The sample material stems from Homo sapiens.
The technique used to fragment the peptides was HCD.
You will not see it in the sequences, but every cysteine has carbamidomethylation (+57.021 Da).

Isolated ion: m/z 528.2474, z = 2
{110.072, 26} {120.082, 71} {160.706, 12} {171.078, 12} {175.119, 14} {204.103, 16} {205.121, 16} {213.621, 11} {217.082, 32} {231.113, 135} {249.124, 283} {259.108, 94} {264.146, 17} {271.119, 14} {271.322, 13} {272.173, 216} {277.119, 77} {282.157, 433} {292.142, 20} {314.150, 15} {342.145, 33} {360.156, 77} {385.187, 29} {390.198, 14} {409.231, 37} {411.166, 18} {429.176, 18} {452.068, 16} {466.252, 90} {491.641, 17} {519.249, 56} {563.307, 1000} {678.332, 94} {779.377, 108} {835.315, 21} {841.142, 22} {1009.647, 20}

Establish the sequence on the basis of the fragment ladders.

The precursor sits at m/z 528.2474 with charge 2+, so the neutral mass is 1054.480 Da.

y series (read from the C-terminus; start 19.018, water plus a proton):
y1 175.119: +156.101 = R
y2 272.173: +97.054 = P
y3 409.231: +137.058 = H
y4 466.252: +57.021 = G
y5 563.307: +97.055 = P
y6 678.332: +115.025 = D
y7 779.377: +101.045 = T
Last y ion to MH+: 276.11 = a gap (could be E + F, in either order)

From these steps alone: [276.11]TDPGHPR.

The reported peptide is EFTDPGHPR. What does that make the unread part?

EF accounts for the 276.11 gap (calc. 276.111).
Total: 1054.483 Da calculated, 1054.480 Da from the precursor.

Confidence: very strong, 99%
What each peak is: 175.119 [y1] | 272.173 [y2] | 409.231 [y3] | 466.252 [y4] | 563.307 [y5] | 282.157 [y5²⁺] | 678.332 [y6] | 779.377 [y7] | 390.198 [y7²⁺] | 277.119 [b2] | 259.108 [b2-H2O] | 360.156 [b3-H2O] | 249.124 [a2] | 519.249 [prec-H2O²⁺] | 217.082 [int TD] | 292.142 [int PGH] | 110.072 [immonium H] | 120.082 [immonium F]